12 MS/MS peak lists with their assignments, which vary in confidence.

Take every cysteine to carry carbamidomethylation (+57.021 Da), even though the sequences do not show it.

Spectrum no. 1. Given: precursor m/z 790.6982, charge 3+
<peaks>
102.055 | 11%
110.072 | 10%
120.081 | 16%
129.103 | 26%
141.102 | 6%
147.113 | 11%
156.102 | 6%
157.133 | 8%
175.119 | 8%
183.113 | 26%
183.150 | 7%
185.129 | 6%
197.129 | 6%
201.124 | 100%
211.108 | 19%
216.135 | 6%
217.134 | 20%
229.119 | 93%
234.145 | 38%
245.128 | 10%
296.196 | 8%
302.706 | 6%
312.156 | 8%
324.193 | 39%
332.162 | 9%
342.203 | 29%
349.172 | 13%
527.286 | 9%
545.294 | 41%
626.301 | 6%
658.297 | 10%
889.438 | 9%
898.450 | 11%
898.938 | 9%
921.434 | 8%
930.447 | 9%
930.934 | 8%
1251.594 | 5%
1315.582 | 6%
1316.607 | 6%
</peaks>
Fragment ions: y(1) at 147.113, y(2) at 234.145, y(3) at 349.172, y(5) at 545.294, b(2) at 229.119, b(3) at 342.203, y(1)-H2O at 129.103, y(2)-H2O at 216.135, y(5)-H2O at 527.286, y(17)-H3PO4^2 at 930.447, b(2)-H2O at 211.108, b(3)-H2O at 324.193, a(1) at 102.055, a(2) at 201.124, LA-CO internal at 157.133, LA internal at 185.129, PV internal at 197.129, PF-CO internal at 217.134, PF internal at 245.128, PVD internal at 312.156, PFS internal at 332.162, immonium H at 110.072, immonium F at 120.081
Call: EVLAPFSM[Oxidation]SHTNGRTT[Phospho]PVDSK
Confidence: 45%
Also possible: EVLAPFSM[Oxidation]S[Phospho]HTNGRTTPVDSK (10%); EVLAPFSM[Oxidation]SHTNGRT[Phospho]TPVDSK (10%); EVLAPFS[Phospho]M[Oxidation]SHTNGRTTPVDSK (10%); something unlisted (25%)
Same sequence; the site is what is uncertain.
Measured neutral mass: 2369.073 Da

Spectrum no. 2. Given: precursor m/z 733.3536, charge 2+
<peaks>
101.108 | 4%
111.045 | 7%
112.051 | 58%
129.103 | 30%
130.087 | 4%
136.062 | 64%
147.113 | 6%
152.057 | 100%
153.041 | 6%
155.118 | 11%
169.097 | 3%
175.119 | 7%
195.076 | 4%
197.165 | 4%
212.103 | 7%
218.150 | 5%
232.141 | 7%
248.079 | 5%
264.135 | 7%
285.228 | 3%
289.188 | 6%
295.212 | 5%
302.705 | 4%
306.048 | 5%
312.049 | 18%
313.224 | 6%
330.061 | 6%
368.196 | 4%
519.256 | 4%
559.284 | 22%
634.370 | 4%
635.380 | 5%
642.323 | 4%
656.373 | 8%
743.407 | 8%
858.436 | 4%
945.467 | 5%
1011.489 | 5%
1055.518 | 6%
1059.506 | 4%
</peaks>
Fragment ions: y(1) at 175.119, y(2) at 232.141, y(5) at 559.284, b(3) at 313.224, y(6)-H3PO4 at 642.323, y(10)-H3PO4 at 1055.518, b(3)-H2O at 295.212, a(1) at 101.108, a(3) at 285.228
Call: KIAPTNTT[Phospho]PTEGR
Confidence: 70%
Also possible: KIAPTNT[Phospho]TPTEGR (10%); KIAPT[Phospho]NTTPTEGR (10%)
Same sequence; the site is what is uncertain.
Organism: Neurospora crassa | Measured neutral mass: 1464.693 Da

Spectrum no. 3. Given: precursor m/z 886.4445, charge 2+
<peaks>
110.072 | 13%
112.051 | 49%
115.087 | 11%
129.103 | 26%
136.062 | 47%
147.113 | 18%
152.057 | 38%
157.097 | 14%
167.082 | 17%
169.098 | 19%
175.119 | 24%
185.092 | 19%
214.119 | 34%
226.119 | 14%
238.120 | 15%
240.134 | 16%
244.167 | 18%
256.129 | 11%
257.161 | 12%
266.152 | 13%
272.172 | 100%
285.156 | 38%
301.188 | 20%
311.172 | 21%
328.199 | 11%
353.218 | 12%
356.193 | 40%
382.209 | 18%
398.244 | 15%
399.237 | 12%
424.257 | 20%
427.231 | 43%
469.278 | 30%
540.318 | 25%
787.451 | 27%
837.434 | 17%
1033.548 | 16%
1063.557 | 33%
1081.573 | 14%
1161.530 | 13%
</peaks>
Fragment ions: y(1) at 175.119, y(2) at 272.172, y(10) at 1161.530, b(3) at 214.119, b(4) at 285.156, b(5) at 356.193, b(6) at 427.231, b(7) at 540.318, y(10)-H3PO4 at 1063.557, a(2) at 115.087, a(4) at 257.161, a(5) at 328.199, a(6) at 399.237, ALAP internal at 353.218
Call: AAAAAALAPQTPT[Phospho]PSTPR
Confidence: 35%
Also possible: AAAAAALAPQT[Phospho]PTPSTPR (25%); AAAAAALAPQTPTPST[Phospho]PR (25%); AAAAAALAPQTPTPS[Phospho]TPR (5%)
Same sequence; the site is what is uncertain.
Organism: Neurospora crassa | Measured neutral mass: 1770.874 Da

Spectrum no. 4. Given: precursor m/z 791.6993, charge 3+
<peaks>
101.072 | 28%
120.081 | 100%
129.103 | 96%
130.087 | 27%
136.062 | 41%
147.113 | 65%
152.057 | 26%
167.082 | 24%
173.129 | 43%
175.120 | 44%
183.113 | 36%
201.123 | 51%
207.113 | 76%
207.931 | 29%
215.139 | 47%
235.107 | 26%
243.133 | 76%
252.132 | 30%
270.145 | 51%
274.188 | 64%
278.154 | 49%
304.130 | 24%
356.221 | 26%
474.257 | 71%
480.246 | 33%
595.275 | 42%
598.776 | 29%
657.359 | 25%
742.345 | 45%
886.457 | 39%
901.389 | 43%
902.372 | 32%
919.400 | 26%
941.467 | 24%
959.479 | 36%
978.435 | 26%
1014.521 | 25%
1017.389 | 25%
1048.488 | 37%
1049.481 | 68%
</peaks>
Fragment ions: y(1) at 147.113, y(4) at 474.257, y(9) at 1017.389, b(6) at 657.359, b(9) at 959.479, b(9)^2 at 480.246, b(21)^2 at 1049.481, y(1)-H2O at 129.103, y(1)-NH3 at 130.087, y(9)-H3PO4 at 919.400, b(2)-NH3 at 183.113, b(9)-H2O at 941.467, immonium Q at 101.072
Call: KADQTLSNTLGGAVDSSSS[Phospho]PTEK
Confidence: 35%
Also possible: KADQTLSNTLGGAVDSS[Phospho]SSPTEK (25%); KADQTLSNTLGGAVDS[Phospho]SSSPTEK (15%); KADQTLSNTLGGAVDSSS[Phospho]SPTEK (15%)
Same sequence; the site is what is uncertain.
Organism: Neurospora crassa | Measured neutral mass: 2372.076 Da

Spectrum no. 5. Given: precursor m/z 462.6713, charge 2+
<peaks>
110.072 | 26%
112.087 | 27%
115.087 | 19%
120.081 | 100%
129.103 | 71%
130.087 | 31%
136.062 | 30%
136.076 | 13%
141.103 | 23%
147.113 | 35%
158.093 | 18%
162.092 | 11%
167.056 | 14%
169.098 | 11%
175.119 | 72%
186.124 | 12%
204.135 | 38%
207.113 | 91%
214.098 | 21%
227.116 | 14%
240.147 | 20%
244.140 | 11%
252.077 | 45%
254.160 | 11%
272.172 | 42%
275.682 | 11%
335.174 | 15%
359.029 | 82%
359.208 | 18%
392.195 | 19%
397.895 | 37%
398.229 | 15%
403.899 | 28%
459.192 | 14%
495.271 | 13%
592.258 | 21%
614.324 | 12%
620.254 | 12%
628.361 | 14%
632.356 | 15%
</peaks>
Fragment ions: y(1) at 147.113, y(2) at 204.135, y(3) at 335.174, y(4) at 392.195, y(1)-H2O at 129.103, y(1)-NH3 at 130.087, y(2)-H2O at 186.124, y(6)-H3PO4 at 592.258, a(2) at 207.113, immonium F at 120.081
Call: SFS[Phospho]MGMGK
Confidence: 80%
Also possible: S[Phospho]FSMGMGK (20%)
Same sequence; the site is what is uncertain.
Organism: Neurospora crassa | Measured neutral mass: 923.328 Da

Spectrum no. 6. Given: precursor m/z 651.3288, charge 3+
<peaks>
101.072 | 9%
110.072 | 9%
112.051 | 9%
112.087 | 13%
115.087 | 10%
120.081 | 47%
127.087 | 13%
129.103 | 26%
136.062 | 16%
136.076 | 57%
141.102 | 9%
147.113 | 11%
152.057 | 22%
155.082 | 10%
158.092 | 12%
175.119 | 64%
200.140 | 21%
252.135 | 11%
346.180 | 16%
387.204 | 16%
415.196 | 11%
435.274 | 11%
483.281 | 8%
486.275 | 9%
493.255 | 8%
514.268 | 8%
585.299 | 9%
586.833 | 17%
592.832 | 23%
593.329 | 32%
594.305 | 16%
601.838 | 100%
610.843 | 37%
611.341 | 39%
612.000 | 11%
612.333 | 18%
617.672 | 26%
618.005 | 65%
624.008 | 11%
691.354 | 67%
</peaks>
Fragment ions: y(1) at 175.119, y(4) at 493.255, y(5) at 594.305, y(6) at 691.354, y(6)^2 at 346.180, y(1)-NH3 at 158.092, y(7)-NH3^2 at 387.204, PPG internal at 252.135, PPGY internal at 415.196, PPGYV internal at 514.268, immonium R-NH3 at 112.087, immonium F at 120.081, immonium Y at 136.076
Call: LSVS[Phospho]PLAPPGYVPTNFGR
Confidence: 35%
Also possible: LSVSPLAPPGY[Phospho]VPTNFGR (15%); LS[Phospho]VSPLAPPGYVPTNFGR (5%); something unlisted (45%)
Same sequence; the site is what is uncertain.
Measured neutral mass: 1950.965 Da

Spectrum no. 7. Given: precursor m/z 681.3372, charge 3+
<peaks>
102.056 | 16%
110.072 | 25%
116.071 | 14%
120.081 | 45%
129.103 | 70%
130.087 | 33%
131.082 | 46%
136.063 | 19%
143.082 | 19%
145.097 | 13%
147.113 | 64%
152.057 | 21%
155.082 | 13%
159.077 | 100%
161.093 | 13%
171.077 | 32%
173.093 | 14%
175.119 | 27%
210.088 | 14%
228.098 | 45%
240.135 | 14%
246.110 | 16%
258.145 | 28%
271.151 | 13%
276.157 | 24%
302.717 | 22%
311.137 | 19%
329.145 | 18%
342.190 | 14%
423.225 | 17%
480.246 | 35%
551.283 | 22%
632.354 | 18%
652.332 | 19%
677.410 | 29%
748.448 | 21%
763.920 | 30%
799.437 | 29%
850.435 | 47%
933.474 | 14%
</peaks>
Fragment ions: y(1) at 147.113, y(2) at 276.157, y(3) at 423.225, y(4) at 480.246, y(5) at 551.283, y(6) at 652.332, y(8) at 850.435, b(2) at 159.077, b(3) at 246.110, y(1)-H2O at 129.103, y(1)-NH3 at 130.087, y(2)-H2O at 258.145, y(9)-H3PO4 at 933.474, y(15)-H3PO4^2 at 763.920, y(16)-H3PO4^2 at 799.437, b(3)-H2O at 228.098, b(4)-H2O at 329.145, a(2) at 131.082, TA-CO internal at 145.097, TA-H2O internal at 155.082, TA internal at 173.093, GGR internal at 271.151, AGGR internal at 342.190, immonium E at 102.056, immonium F at 120.081
Call: TGSTAGGRPIIT[Phospho]PTTAGFEK
Confidence: 99%
Modified residues: phosphorylation on T12 | Organism: Neurospora crassa | Measured neutral mass: 2040.990 Da

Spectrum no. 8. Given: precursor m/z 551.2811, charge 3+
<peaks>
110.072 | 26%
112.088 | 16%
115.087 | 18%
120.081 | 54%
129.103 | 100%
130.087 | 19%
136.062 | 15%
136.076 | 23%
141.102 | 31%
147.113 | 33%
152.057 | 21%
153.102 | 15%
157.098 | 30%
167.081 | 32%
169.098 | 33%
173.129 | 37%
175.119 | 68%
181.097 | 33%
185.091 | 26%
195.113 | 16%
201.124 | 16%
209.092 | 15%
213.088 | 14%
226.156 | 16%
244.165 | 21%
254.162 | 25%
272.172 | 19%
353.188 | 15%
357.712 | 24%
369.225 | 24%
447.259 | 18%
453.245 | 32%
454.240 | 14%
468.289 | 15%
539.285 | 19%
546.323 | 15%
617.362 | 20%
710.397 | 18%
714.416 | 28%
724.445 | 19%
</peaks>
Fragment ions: y(1) at 147.113, y(4) at 447.259, y(5) at 546.323, y(6) at 617.362, y(7) at 714.416, y(7)^2 at 357.712, b(2) at 201.124, y(1)-H2O at 129.103, y(1)-NH3 at 130.087, a(2) at 173.129
Call: SLSTSVVPS[Phospho]PAVTQAK
Confidence: 50%
Also possible: SLSTS[Phospho]VVPSPAVTQAK (20%); SLS[Phospho]TSVVPSPAVTQAK (10%); SLST[Phospho]SVVPSPAVTQAK (5%)
Same sequence; the site is what is uncertain.
Organism: Neurospora crassa | Measured neutral mass: 1650.821 Da

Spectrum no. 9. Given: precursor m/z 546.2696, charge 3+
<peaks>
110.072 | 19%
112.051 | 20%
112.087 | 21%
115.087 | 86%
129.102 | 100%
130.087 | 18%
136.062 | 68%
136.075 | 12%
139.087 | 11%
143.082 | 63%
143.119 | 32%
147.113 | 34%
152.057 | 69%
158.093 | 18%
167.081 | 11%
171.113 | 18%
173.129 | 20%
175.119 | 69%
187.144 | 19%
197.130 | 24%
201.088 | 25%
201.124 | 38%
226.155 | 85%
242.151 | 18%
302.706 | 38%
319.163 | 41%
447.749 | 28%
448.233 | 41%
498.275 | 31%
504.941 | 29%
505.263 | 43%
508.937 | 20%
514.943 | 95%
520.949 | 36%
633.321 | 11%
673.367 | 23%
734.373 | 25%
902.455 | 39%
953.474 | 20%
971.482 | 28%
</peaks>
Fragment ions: y(1) at 147.113, y(3) at 319.163, y(5) at 505.263, y(6) at 633.321, y(7) at 734.373, y(9) at 902.455, b(2) at 143.082, b(3) at 242.151, y(1)-H2O at 129.102, y(1)-NH3 at 130.087, y(10)-H3PO4 at 971.482, a(2) at 115.087
Call: AAVTPKS[Phospho]PATQSVGDK
Confidence: 75%
Also possible: AAVT[Phospho]PKSPATQSVGDK (20%)
Same sequence; the site is what is uncertain.
Organism: Neurospora crassa | Measured neutral mass: 1635.787 Da

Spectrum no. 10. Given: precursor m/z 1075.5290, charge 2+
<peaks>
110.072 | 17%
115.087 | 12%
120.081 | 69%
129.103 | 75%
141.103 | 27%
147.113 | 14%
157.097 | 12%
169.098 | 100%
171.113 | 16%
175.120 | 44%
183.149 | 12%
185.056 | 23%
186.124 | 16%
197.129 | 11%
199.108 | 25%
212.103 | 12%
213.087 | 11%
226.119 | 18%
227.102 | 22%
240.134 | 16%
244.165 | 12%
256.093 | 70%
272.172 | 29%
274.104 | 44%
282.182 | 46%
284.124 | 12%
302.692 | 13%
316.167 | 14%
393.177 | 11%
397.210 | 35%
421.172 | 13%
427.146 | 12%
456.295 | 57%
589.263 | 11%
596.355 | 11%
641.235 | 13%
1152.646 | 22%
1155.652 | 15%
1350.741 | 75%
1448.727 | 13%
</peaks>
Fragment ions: y(1) at 175.120, y(4) at 456.295, y(14) at 1448.727, b(3) at 274.104, b(4) at 421.172, b(6) at 589.263, y(6)-H3PO4 at 596.355, y(12)-H3PO4 at 1152.646, y(14)-H3PO4 at 1350.741, b(2)-H2O at 185.056, b(3)-H2O at 256.093, a(4) at 393.177, PA-CO internal at 141.103, PA internal at 169.098, VA internal at 171.113, PT internal at 199.108, PAL internal at 282.182, AFP internal at 316.167, PTPT internal at 397.210, immonium F at 120.081
Call: DSAFPALPTPTTASVAS[Phospho]PLAR
Confidence: 85%
Also possible: something unlisted (15%)
Modified residues: phosphorylation on S17 | Organism: Neurospora crassa | Measured neutral mass: 2149.043 Da

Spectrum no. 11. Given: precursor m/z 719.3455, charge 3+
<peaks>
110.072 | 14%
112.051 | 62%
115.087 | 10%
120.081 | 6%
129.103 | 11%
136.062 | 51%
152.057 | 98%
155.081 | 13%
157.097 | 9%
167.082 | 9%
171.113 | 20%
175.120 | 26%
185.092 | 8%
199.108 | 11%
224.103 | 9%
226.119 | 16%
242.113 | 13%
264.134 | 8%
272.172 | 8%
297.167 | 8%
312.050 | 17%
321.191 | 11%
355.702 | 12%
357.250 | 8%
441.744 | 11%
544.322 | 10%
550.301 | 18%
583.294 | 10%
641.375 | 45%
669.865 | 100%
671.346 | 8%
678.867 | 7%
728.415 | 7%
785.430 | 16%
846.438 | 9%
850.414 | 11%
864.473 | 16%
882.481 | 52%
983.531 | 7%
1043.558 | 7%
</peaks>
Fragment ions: y(1) at 175.120, y(5) at 544.322, y(6) at 641.375, y(6)^2 at 321.191, y(8) at 785.430, y(9) at 882.481, y(9)^2 at 441.744, y(10) at 983.531, b(2) at 199.108, b(5) at 583.294, y(7)-H2O^2 at 355.702, y(9)-H2O at 864.473, b(8)-H3PO4 at 850.414, a(2) at 171.113, PGS-H2O internal at 224.103, PGA internal at 226.119, PGS internal at 242.113
Call: TPNNRPTS[Phospho]PQTPGSPGALQR
Confidence: 80%
Also possible: TPNNRPT[Phospho]SPQTPGSPGALQR (15%)
Same sequence; the site is what is uncertain.
Organism: Neurospora crassa | Measured neutral mass: 2155.015 Da

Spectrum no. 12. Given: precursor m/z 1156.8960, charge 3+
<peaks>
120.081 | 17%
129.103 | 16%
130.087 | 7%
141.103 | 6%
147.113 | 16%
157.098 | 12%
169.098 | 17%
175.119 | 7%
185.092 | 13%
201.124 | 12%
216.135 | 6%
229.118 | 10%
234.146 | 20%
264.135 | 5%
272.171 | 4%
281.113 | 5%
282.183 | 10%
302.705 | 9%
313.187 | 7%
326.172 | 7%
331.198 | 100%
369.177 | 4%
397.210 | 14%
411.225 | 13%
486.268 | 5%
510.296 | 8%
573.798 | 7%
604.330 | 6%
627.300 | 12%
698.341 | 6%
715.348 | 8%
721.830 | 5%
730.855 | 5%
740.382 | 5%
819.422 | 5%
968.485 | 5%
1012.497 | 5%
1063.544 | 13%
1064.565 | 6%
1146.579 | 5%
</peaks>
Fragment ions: y(1) at 147.113, y(2) at 234.146, y(3) at 331.198, y(6) at 604.330, y(8) at 819.422, y(10) at 1063.544, y(13)^2 at 721.830, b(2) at 229.118, b(3) at 326.172, b(4) at 397.210, b(5) at 510.296, b(7) at 740.382, b(9) at 968.485, y(1)-H2O at 129.103, y(1)-NH3 at 130.087, y(2)-H2O at 216.135, y(3)-H2O at 313.187, y(3)-H2O^2 at 157.098, y(11)-H3PO4 at 1146.579, y(11)-H3PO4^2 at 573.798, a(2) at 201.124, PA-CO internal at 141.103, PA internal at 169.098, SP internal at 185.092, LPA internal at 282.183, PALE internal at 411.225, PALETD internal at 627.300, immonium F at 120.081
Call: DLPALETDLGSGAIDSSALISPTT[Phospho]PFSQSSVPSK
Confidence: 85%
Also possible: something unlisted (15%)
Modified residues: phosphorylation on T24 | Organism: Neurospora crassa | Measured neutral mass: 3467.666 Da

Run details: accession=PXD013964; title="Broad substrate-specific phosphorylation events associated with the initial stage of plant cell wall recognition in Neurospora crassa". Organism(s): Neurospora crassa. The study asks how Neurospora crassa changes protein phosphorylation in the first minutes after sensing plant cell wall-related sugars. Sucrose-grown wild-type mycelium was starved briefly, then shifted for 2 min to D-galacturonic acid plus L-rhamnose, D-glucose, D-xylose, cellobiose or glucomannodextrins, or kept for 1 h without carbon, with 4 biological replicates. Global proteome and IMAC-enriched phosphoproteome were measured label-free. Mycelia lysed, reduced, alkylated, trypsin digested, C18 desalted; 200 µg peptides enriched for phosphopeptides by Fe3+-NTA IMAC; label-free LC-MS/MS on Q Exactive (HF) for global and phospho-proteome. Digestion enzyme: trypsin.